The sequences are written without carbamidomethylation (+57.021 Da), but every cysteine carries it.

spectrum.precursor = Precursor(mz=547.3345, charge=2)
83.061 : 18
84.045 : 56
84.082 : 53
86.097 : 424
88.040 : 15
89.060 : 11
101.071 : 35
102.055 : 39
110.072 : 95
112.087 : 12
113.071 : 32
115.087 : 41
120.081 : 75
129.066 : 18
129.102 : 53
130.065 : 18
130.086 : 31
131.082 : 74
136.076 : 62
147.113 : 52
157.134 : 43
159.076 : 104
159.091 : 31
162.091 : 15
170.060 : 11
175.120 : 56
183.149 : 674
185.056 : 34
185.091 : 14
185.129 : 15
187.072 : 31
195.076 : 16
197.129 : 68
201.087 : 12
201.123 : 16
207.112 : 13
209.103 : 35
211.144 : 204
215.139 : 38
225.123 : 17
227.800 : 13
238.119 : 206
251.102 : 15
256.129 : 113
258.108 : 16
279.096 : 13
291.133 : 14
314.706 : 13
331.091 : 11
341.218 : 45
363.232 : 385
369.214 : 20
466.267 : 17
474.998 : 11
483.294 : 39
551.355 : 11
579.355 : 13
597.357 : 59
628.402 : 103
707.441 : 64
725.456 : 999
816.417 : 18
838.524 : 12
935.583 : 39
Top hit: ASPIPPLGTLK
Match probability: 99%
Modified residues: none | Theoretical neutral mass: 1092.6543 Da | Precursor mass error: +0.1 ppm | Bond coverage: 5 of 10 | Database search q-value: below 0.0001 | From protein: Lipoprotein (Pden_0923, A1B0J0) | Species: Paracoccus denitrificans | Precursor neutral mass: 1092.654 Da
Peaks accounted for:
ion	m/z
immonium K-NH3	84.08
immonium L/I	86.10
y1-H2O	129.10
y1-NH3	130.09
a2	131.08
y1	147.11
b2	159.08
internal PI-CO	183.15
internal SP	185.09
internal TL-H2O	197.13
internal PI	211.14
internal TL	215.14
b3-H2O	238.12
b3	256.13
y6++	314.71
a4	341.22
y7++	363.23
b4	369.21
b5	466.27
y6	628.40
y7-H2O	707.44
y7	725.46

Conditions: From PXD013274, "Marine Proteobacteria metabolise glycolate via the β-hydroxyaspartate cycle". Species: Paracoccus denitrificans PD1222. Conditions of this sample: strain: PD1222; material: cells; time: mid-exponential phase; extract: SDS lysate, tryptic peptides (SP3). Cleavage enzyme: trypsin. The mass spectrometer was Q Exactive.